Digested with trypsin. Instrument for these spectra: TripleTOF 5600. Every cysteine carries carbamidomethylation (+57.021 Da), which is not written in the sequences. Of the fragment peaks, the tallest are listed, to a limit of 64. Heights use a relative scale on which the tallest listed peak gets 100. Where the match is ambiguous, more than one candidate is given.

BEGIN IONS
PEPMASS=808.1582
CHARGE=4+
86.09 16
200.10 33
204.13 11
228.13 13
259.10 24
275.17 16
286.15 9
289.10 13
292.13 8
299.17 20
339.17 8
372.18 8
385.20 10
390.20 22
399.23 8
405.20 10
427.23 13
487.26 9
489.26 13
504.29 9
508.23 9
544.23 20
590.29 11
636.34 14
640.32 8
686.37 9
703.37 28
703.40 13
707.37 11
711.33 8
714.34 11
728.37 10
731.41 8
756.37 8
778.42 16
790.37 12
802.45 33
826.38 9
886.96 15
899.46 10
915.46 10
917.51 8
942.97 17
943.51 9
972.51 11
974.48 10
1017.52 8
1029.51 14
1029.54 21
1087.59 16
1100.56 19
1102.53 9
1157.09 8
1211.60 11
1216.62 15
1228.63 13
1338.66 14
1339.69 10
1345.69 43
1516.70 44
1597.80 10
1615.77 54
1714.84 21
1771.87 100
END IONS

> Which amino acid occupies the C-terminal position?
Lysine, K.

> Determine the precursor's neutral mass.
Result 3228.604 Da; calc: (m/z − 1.00728) × 4.

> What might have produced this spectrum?
AQVQYLVDGLEEIGVVCQQAGGHAAFVDAGK, 0.99

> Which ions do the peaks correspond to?
mz,ion
204.13,y2
275.17,y3
390.20,y4
489.26,y5
636.34,y6
707.37,y7
778.42,y8
915.46,y9
1029.51,y11
1100.56,y12
1516.70,y15
1615.77,y16
1714.84,y17
1771.87,y18
942.97,y19^2
1157.09,y23^2
200.10,b2
299.17,b3
427.23,b4
590.29,b5
703.37,b6
802.45,b7
974.48,b9
1087.59,b10
1216.62,b11
1345.69,b12
372.18,y4-H2O
1211.60,y13-NH3
1338.66,y14-H2O
899.46,b8-H2O
1597.80,b15-NH3
399.23,a4
289.10,internal-CQ

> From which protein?
Tryptophanase (tnaA, Q8XB34), residues 336 to 366.

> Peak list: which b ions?
b2, b3, b4, b5, b6, b7, b9, b10, b11 and b12.

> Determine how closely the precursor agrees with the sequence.
Calculated m/z 808.1541 implies an error of +5.1 ppm.